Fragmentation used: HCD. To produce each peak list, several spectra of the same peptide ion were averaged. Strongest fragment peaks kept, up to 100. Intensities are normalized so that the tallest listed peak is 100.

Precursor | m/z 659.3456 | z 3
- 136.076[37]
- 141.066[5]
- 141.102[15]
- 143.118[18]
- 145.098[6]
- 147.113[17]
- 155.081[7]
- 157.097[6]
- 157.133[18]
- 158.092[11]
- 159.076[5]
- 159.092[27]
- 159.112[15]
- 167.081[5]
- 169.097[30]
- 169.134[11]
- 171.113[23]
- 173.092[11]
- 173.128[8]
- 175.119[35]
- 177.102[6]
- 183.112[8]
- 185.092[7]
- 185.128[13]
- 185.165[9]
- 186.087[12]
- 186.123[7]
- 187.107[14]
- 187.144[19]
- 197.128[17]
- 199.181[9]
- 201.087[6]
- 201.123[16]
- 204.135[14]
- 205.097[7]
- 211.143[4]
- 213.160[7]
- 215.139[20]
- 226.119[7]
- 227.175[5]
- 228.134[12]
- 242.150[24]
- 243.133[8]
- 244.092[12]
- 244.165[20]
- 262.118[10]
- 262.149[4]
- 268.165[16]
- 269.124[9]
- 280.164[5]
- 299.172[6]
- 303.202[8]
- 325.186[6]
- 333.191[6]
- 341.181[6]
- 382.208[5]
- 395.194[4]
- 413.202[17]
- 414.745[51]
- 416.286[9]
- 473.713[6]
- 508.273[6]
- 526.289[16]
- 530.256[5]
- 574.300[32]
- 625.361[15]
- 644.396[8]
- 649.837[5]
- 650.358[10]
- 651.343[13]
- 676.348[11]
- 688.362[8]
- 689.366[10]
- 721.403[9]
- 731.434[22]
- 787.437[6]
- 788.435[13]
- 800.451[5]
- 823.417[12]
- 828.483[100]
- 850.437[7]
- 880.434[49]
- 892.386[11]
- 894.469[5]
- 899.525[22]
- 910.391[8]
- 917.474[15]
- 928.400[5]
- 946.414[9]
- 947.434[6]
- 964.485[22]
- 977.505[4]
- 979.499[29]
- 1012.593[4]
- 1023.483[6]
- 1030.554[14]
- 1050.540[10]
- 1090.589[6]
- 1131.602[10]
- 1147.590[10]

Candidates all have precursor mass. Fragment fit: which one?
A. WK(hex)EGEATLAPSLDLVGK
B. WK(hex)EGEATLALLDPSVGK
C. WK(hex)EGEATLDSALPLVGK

A: WK(hex)EGEATLAPSLDLVGK.

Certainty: very high, 99%
Fragment assignments: 828.48 y(8); 414.75 y(8)++; 159.09 imm(W); 731.43 y(7); 899.53 y(9); 413.20 int PSLD; 147.11 y(1); 526.29 int PSLDL; 625.36 int PSLDLV; 187.11 y(2)-NH3; 204.14 y(2); 946.41 b(7)-H2O; 416.29 y(4); 644.40 y(6); 303.20 y(3); 186.12 y(2)-H2O; 473.71 b(7)-H2O++; 530.26 b(8)-H2O++